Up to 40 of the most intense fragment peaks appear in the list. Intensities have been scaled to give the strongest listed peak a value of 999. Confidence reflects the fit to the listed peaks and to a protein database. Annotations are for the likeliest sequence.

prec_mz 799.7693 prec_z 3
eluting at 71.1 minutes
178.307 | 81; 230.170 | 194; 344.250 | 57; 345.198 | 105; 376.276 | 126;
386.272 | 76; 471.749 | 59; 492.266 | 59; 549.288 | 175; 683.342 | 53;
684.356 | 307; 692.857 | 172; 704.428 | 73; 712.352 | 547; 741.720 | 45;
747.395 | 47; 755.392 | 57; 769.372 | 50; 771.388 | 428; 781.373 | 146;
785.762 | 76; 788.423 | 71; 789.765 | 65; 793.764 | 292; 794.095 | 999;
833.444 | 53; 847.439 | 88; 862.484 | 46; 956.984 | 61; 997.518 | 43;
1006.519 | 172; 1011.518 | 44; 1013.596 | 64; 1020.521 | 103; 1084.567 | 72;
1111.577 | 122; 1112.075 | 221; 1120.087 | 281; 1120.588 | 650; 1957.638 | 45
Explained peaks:
mz,ion
376.28,y1+ +K[TMT6plex]
704.43,y4+ +AWA
471.75,y6++ +SE[Cation:Na]
692.86,y10++
956.98,y16++
1006.52,y17++ +V
386.27,b1+ +[TMT6plex]-R
1013.60,b8+
847.44,b14++
1011.52,b17++ +AWA
997.52,y17-H2O++
793.76,prec-H2O+++
794.10,prec-NH3+++
230.17,cleaved tag
Sequence: [TMT6plex]-RVSAGLAENQSLSEAWAK[TMT6plex] with a sodium ion in place of a proton (+21.982 Da); the site is not settled
Reliability: toss-up
Precursor neutral mass: 2396.286 Da

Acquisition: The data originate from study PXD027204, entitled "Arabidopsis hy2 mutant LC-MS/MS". The sample material stems from Arabidopsis thaliana. Sample conditions: strain: Col-4; material: seedlings; genotype: wild type; medium: half-strength Murashige and Skoog, 1% sucrose, agar; fraction: 5. Digestion was done with trypsin. Recorded with HCD fragmentation (instrument: Orbitrap Fusion Lumos).